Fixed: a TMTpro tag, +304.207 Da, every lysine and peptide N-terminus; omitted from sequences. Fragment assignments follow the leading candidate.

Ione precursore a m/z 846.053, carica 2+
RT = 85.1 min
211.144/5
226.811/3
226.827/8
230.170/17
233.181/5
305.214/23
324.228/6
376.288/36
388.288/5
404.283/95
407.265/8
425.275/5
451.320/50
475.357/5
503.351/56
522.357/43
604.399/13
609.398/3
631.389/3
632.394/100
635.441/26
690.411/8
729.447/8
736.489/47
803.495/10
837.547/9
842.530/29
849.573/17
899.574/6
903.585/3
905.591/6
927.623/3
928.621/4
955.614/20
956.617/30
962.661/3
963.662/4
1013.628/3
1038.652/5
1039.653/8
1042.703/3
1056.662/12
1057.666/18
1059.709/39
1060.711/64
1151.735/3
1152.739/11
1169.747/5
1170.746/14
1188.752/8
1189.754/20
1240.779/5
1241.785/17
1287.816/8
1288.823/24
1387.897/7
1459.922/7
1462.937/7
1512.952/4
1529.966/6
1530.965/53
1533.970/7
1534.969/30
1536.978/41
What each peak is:
211.144 → PL internal
305.214 → tag ion
324.228 → PLI internal
376.288 → a1
404.283 → b1
425.275 → PLIT internal
451.320 → y1
475.357 → a2
503.351 → b2
522.357 → y2
604.399 → a3
609.398 → PLITLA internal
632.394 → b3
635.441 → y3
729.447 → b4
736.489 → y4
842.530 → b5
849.573 → y5
927.623 → a6
955.614 → b6
962.661 → y6
1038.652 → b7-H2O
1056.662 → b7
1059.709 → y7
1151.735 → b8-H2O
1169.747 → b8
1170.746 → y8-H2O
1188.752 → y8
1240.779 → b9
1287.816 → y9
Putative IDs: {"VVEPLITLAK": 0.99}
Chemical formula: C67[13C]14H141N13[15N]4O20; Theoretical neutral mass: 1690.0890 Da; Share of listed intensity explained: 60%; Bonds covered: 9 of 9; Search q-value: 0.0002; Observed mass: 1690.091 Da; Residues whose order the peaks leave open: none

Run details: The protease used was trypsin. Spectra were acquired on Orbitrap Fusion Lumos.